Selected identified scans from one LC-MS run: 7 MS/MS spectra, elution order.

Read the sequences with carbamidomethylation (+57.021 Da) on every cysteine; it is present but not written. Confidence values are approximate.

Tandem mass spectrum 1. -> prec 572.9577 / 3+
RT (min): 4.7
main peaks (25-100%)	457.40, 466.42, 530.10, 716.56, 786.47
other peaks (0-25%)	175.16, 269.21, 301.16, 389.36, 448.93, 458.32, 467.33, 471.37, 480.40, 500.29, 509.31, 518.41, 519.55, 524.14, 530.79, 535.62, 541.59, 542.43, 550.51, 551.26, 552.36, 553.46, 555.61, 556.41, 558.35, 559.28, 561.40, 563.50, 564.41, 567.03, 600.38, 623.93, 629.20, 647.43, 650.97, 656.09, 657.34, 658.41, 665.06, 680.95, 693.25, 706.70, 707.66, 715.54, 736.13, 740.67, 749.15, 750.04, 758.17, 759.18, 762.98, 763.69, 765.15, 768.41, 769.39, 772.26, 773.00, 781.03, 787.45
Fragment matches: y1 = 175.16 | y3 = 389.36 | y4 = 518.41 | y5 = 647.43 | y7^2 = 466.42 | y8^2 = 530.79 | y12^2 = 716.56 | y13^3 = 530.10 | b4 = 471.37 | b6 = 657.34 | b7 = 786.47 | b11^2 = 665.06 | b12^2 = 715.54 | b13^2 = 772.26 | precursor-18^3 = 567.03 | b6 13C = 658.41 | b7 13C = 787.45
Best match: ERANVSEQREETLR
Certainty: almost certain
Modified residues: none | Mass error: -2.2 ppm | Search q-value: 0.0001 | Neutral mass: 1715.851 Da

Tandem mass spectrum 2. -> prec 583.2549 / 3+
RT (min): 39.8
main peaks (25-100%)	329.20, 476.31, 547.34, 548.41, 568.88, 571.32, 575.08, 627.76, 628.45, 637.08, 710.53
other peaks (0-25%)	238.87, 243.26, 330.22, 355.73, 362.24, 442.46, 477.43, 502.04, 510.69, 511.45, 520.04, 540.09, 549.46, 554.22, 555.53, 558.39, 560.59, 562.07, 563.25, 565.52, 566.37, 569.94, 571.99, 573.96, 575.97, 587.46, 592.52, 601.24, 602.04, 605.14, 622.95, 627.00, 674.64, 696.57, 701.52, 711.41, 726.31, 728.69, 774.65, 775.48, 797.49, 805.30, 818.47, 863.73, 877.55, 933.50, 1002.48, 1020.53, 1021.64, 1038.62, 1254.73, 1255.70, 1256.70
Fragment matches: y3 = 329.20 | y4 = 476.31 | y4^2 = 238.87 | y5 = 547.34 | y6^2 = 355.73 | y7 = 797.49 | y12^2 = 728.69 | b8 = 1038.62 | b8^2 = 520.04 | b9^2 = 601.24 | b10^2 = 637.08 | b6-18 = 818.47 | b8-18^2 = 510.69 | b9-18^2 = 592.52 | b10-18^2 = 627.76 | b11-18^2 = 701.52 | y6 or b11^2 = 710.53 | y4 13C = 477.43 | y5 13C = 548.41
Best match: EYVHFCDSYAFPGR
Certainty: highly likely
Modified residues: only the fixed ones | Mass error: -1.8 ppm | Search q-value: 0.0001 | Neutral mass: 1746.743 Da

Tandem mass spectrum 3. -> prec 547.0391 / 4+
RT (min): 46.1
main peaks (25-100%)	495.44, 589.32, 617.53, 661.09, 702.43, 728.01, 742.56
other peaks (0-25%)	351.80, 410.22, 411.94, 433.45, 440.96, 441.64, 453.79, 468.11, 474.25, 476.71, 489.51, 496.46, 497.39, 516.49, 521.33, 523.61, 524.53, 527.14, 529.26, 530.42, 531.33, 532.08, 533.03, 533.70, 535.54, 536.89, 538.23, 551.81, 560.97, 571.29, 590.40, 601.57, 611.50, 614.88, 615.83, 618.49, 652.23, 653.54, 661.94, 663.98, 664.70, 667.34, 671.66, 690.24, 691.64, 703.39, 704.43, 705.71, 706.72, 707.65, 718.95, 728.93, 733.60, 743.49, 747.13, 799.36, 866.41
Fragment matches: y9^2 = 560.97 | y10^2 = 617.53 | y11^2 = 661.09 | y11^3 = 440.96 | y12^2 = 742.56 | y12^3 = 495.44 | b4 = 474.25 | b5 = 589.32 | b6 = 702.43 | b8^2 = 476.71 | y12-18^2 = 733.60 | b5 13C = 590.40 | b6 13C = 703.39
Best match: RVFADIYSLEEHLSLQHK
Certainty: almost certain
Modified residues: none | Mass error: -2.5 ppm | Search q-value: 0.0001 | Neutral mass: 2184.127 Da

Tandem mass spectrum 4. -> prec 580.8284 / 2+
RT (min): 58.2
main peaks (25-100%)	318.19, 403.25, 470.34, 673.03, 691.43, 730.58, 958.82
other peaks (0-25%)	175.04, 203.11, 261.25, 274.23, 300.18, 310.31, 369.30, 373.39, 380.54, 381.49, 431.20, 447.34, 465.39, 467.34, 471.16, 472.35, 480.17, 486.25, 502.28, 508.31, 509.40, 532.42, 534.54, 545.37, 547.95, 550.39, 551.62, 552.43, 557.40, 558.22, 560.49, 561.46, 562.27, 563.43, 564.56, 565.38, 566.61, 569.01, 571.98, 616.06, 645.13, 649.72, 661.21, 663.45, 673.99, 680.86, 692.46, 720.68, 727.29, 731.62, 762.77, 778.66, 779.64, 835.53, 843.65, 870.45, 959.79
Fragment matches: y2 = 274.23 | y3 = 373.39 | y4 = 470.34 | y6 = 730.58 | y7 = 843.65 | y9^2 = 545.37 | b2 = 203.11 | b3 = 318.19 | b4 = 431.20 | b6 = 691.43 | y5-18 = 565.38 | b3-18 = 300.18 | a4 = 403.25 | a6 = 663.45 | a2 or y1 = 175.04 | precursor-18^2 = 571.98 | y4 13C = 471.16 | b6 13C = 692.46 | y6 13C = 731.62
Best match: AMDLFLPVVR
Certainty: almost certain
Modified residues: none | Mass error: -0.1 ppm | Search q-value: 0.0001 | Neutral mass: 1159.642 Da

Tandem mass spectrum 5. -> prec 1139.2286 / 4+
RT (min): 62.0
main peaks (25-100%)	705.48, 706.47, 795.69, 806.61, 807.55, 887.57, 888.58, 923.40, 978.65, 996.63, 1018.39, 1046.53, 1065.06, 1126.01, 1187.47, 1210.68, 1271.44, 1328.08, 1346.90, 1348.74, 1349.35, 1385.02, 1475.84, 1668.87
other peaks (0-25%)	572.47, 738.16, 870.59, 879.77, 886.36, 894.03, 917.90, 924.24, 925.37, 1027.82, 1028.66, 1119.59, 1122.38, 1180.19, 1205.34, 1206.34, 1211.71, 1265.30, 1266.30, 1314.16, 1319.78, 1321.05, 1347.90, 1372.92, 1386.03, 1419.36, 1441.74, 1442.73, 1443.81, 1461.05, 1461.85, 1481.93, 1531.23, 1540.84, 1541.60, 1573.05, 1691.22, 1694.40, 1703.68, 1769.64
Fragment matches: y4 = 572.47 | y6 = 887.57 | y7 = 1018.39 | y10 = 1441.74 | y13^2 = 894.03 | y18^2 = 1205.34 | y20^2 = 1346.90 | y23^2 = 1540.84 | y23^3 = 1027.82 | y28^3 = 1210.68 | y29^3 = 1265.30 | b8 = 925.37 | b9 = 996.63 | b13^2 = 738.16 | b21^2 = 1271.44 | b23^2 = 1385.02 | b28^2 = 1703.68 | b35^3 = 1461.05 | y6-17 = 870.59 | b28-18^2 = 1694.40 | y10 13C = 1442.73
Best match: ASSEHSYYAPHDEPYQPWHEEINPTFYEMMWEEMHR
Certainty: highly likely
Modified residues: none | Mass error: -0.8 ppm | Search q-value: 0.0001 | Neutral mass: 4552.885 Da

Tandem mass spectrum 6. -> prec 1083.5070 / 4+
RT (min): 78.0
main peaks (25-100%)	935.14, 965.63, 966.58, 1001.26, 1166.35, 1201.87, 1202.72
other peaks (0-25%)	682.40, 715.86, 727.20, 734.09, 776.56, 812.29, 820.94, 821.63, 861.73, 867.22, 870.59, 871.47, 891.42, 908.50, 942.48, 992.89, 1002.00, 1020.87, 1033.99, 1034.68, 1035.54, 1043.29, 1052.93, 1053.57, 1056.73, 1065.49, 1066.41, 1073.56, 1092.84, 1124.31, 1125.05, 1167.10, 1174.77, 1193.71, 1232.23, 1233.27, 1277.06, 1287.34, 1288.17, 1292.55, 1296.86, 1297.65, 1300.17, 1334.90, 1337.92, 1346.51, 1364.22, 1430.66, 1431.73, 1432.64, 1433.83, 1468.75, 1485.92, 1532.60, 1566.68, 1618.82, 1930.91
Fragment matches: y7 = 727.20 | y9 = 871.47 | y10 = 942.48 | y11 = 1073.56 | y14 = 1430.66 | y14^2 = 715.86 | y16 = 1618.82 | y19^2 = 965.63 | y20^2 = 1001.26 | y22^2 = 1124.31 | y23^2 = 1174.77 | y24^2 = 1232.23 | y25^2 = 1296.86 | y26^2 = 1346.51 | y28^2 = 1432.64 | b8 = 908.50 | b12 = 1468.75 | b14^2 = 820.94 | b15^2 = 870.59 | b16^2 = 935.14 | b17^2 = 992.89 | b18^2 = 1043.29 | b19^2 = 1092.84 | b20^2 = 1166.35 | b21^2 = 1201.87 | y21-18^2 = 1065.49 | b8-17 = 891.42 | y14 13C = 1431.73
Best match: KPSYPTSFHYIFTAVEDTVFAPTISTPMEMAGSGGEGHDR
Certainty: highly likely
Modified residues: none | Mass error: +0.0 ppm | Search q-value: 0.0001 | Neutral mass: 4329.999 Da

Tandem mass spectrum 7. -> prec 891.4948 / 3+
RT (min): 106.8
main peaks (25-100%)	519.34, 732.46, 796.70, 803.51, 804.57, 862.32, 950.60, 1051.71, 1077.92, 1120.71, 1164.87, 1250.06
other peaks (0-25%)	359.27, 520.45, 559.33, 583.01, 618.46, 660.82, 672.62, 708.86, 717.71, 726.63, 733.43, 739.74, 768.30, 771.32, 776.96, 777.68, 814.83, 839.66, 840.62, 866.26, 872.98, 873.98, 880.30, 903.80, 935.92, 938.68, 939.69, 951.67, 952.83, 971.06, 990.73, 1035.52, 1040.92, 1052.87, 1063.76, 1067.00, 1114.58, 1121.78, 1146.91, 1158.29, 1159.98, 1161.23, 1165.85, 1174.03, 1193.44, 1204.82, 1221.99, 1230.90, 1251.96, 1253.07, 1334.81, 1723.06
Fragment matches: y3 = 359.27 | y4 = 519.34 | y5 = 618.46 | y6 = 732.46 | y7 = 803.51 | y8 = 950.60 | y9 = 1063.76 | y10 = 1120.71 | y12 = 1334.81 | y22^2 = 1174.03 | y23^2 = 1230.90 | b8 = 839.66 | b9 = 938.68 | b10 = 1051.71 | b11 = 1164.87 | b11^2 = 583.01 | b12 = 1251.96 | b14^2 = 726.63 | b15^2 = 776.96 | b17 = 1723.06 | b17^2 = 862.32 | b18^2 = 935.92 | b19^2 = 971.06 | b21^2 = 1077.92 | b23^2 = 1193.44 | b24^2 = 1250.06 | y11-17 = 1204.82 | b14-18^2 = 717.71 | b15-18^2 = 768.30 | b16-18^2 = 796.70 | y4 13C = 520.45 | y6 13C = 733.43 | y7 13C = 804.57 | b9 13C = 939.69 | y8 13C = 951.67 | b10 13C = 1052.87 | y10 13C = 1121.78 | b11 13C = 1165.85
Best match: VLNPQSSIVLLSSLTGIFANVCALR
Certainty: almost certain
Modified residues: only the fixed ones | Mass error: -3.9 ppm | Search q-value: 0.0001 | Neutral mass: 2671.463 Da

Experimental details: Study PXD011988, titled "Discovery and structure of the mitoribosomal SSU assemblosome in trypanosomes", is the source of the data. Source organism: Trypanosoma brucei brucei TREU927. Conditions of this sample: strain: TREU927; material: affinity-purified mitoribosomal small subunit assembly intermediate. Proteolytic enzyme: trypsin. Source instrument: LTQ Orbitrap Elite. Fragment m/z values are accurate only to about 0.5.